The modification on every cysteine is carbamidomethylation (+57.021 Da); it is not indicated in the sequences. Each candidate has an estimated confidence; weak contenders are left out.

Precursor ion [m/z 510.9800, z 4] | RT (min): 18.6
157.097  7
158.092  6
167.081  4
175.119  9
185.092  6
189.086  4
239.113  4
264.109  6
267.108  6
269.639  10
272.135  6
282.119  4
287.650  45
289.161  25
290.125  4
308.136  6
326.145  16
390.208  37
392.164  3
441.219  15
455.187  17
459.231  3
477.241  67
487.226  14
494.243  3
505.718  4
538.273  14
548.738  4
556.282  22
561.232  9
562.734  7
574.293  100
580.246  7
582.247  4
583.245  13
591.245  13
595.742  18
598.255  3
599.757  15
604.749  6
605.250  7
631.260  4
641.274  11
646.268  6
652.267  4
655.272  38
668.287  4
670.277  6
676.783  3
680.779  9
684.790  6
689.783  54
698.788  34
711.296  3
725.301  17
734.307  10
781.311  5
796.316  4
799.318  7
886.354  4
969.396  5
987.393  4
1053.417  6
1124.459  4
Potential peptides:
* STHEQSESTHGQSAPSTGGR (99%)
Mods: none
Formula: C79H125N29O35
Bond coverage: 17 of 19
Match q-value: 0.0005
Protein match: Filaggrin (FLG, P20930)
Residues: 2095-2114
Precursor neutral mass: 2039.891 Da
Order taken from the database: S1-T2
Fragment ions:
* 157.097 = PS-CO internal
* 158.092 = y1-NH3
* 167.081 = PS-H2O internal
* 175.119 = y1
* 185.092 = PS internal
* 189.086 = b2
* 239.113 = TH internal
* 267.108 = HE internal
* 272.135 = y3-NH3
* 287.650 = y6++
* 289.161 = y3
* 308.136 = b3-H2O
* 326.145 = b3
* 390.208 = y4
* 455.187 = b4
* 477.241 = y5
* 556.282 = y6-H2O
* 562.734 = b10++
* 574.293 = y6
* 583.245 = b5
* 591.245 = b11++
* 646.268 = b12-H2O++
* 652.267 = b6-H2O
* 655.272 = b12++
* 670.277 = b6
* 689.783 = b13-H2O++
* 698.788 = b13++
* 725.301 = b14-H2O++
* 734.307 = b14++
* 781.311 = b7-H2O
* 799.318 = b7
* 886.354 = b8
* 969.396 = b9-H2O
* 987.393 = b9
* 1124.459 = b10

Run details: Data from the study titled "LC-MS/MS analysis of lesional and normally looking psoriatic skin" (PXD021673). The sample is from Homo sapiens. Experimental condition: material: healthy skin; clinical group: healthy volunteer. The digesting enzyme was trypsin. Fragmentation was carried out by HCD, with Q Exactive as the instrument.